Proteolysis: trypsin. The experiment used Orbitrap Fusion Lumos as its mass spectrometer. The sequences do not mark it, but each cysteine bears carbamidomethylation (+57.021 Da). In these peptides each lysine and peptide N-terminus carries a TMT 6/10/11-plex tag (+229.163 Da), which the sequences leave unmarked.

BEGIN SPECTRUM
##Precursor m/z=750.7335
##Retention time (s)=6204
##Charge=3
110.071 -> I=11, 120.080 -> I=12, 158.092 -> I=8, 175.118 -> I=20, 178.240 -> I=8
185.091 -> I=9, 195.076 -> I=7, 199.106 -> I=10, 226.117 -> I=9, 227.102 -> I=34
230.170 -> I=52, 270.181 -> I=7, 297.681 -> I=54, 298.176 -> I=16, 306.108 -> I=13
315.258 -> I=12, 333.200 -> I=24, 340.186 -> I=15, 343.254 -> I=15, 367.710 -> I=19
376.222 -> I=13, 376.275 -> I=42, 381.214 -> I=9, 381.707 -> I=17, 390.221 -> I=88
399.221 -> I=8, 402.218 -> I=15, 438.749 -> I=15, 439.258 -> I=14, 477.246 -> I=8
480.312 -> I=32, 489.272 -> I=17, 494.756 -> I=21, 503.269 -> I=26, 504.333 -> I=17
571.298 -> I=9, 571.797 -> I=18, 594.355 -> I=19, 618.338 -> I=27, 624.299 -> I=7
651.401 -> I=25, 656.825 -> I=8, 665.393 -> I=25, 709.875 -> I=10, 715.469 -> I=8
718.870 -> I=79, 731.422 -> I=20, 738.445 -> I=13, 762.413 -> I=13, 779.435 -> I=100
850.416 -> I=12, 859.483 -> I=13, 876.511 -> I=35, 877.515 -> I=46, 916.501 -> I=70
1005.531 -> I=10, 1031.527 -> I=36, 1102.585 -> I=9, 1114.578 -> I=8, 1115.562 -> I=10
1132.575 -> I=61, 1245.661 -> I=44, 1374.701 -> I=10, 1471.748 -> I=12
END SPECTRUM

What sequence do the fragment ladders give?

Precursor m/z 750.7335, charge 3+, neutral mass 2249.179 Da.

From the C-terminus, the y series, with water plus one proton (19.018) as its origin:
y1 175.118: +156.100 = R
y? 618.338: +443.220 = a stretch of undetermined residues
y? 731.422: +113.084 = L/I
y? 859.483: +128.061 = Q
y? 916.501: +57.018 = G
y? 1031.527: +115.026 = D
y? 1132.575: +101.048 = T
y? 1245.661: +113.086 = L/I
y? 1374.701: +129.040 = E
y? 1471.748: +97.047 = P
Going from the last y ion to the whole peptide (MH+): 778.44 = a stretch of undetermined residues

In the b series, reading runs from the N-terminus and begins at a proton (1.007):
b1 343.254: +342.247 = L/I with the terminal +229.16
b2 480.312: +137.058 = H
b3 594.355: +114.043 = N
b4 665.393: +71.038 = A
b5 779.435: +114.042 = N
b7 1005.531: +226.096 = a gap that fits E + P (order open)

These steps get as far as LHNANPELTDGQL<gap 443.220>R, leaving the gaps open. L is written for L/I.

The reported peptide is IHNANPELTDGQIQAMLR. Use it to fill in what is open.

443.220 Da is QAML, whose residues add up to 443.220.
Its calculated mass is 2249.179 Da, and the precursor gives 2249.179.

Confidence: very high
Peaks accounted for:
mz,ion
110.071,imm H
158.092,y_1-NH3
175.118,y_1
199.106,int. PE-CO
227.102,int. PE
230.170,intact tag
297.681,b_3^2
315.258,a_1
333.200,b_4^2
340.186,int. PEL
343.254,b_1
381.214,b_5-H2O^2
381.707,b_5-NH3^2
390.221,b_5^2
402.218,y_3-NH3
438.749,b_6^2
480.312,b_2
494.756,b_7-NH3^2
503.269,b_7^2
594.355,b_3
618.338,y_5
665.393,b_4
731.422,y_6
762.413,b_5-NH3
779.435,b_5
859.483,y_7
916.501,y_8
1005.531,b_7
1031.527,y_9
1132.575,y_10
1245.661,y_11
1374.701,y_12
1471.748,y_13